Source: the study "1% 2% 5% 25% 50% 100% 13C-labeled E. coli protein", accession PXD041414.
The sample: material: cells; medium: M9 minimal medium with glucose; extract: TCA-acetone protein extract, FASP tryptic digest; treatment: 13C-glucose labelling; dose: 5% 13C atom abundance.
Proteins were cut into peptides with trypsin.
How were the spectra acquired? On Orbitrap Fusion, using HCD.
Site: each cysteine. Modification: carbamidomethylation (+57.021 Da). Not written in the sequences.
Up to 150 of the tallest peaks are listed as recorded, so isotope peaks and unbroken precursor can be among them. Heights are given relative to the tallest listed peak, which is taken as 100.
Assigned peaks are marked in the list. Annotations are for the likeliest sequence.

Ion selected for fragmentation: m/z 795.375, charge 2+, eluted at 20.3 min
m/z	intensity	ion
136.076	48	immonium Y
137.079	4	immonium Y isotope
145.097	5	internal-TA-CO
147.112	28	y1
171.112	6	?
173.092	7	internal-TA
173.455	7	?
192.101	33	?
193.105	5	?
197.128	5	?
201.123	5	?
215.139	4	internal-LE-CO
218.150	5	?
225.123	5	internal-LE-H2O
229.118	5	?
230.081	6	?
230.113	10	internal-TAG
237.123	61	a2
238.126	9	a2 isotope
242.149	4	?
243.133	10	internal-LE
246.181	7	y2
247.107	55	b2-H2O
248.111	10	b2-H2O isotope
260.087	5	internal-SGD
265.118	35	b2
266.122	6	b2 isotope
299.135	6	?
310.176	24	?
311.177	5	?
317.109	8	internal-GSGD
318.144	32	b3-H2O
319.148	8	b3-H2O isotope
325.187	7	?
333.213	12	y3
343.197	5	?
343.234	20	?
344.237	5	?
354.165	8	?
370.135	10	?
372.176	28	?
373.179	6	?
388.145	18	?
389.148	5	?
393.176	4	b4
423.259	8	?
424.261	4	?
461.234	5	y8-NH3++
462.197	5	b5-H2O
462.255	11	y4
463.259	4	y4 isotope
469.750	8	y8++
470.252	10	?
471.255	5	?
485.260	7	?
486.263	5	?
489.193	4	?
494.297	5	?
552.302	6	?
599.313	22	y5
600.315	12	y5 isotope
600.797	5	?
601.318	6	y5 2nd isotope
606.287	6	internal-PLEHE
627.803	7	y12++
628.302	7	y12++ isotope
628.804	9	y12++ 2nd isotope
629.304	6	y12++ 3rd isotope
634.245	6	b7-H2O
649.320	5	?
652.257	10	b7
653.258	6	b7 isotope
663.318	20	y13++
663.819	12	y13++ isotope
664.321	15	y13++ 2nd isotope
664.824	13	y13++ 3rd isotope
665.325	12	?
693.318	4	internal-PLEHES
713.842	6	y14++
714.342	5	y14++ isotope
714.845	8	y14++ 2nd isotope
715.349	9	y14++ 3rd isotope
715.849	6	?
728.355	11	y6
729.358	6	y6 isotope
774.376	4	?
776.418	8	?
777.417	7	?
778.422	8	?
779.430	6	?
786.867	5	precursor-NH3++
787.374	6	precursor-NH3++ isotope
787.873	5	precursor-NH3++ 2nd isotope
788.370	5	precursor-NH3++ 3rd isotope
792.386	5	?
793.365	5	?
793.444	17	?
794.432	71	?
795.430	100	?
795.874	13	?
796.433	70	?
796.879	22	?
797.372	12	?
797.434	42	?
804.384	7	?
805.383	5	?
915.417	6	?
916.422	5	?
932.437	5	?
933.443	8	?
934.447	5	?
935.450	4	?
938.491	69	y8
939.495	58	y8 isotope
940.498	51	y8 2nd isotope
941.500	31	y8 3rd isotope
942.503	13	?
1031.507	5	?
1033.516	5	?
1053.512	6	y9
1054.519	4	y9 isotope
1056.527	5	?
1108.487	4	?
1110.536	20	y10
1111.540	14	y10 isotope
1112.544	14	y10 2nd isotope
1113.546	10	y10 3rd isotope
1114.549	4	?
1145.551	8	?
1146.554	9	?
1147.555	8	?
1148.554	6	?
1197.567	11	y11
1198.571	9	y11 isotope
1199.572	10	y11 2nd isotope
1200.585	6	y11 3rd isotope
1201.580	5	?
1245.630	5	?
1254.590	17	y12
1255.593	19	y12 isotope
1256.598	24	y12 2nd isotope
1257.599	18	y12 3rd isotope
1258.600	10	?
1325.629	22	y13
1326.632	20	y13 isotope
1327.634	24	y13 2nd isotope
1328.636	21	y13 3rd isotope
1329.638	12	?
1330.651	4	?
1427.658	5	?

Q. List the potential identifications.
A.
1. YTAGSGDPLEHESVK (prob. 0.99)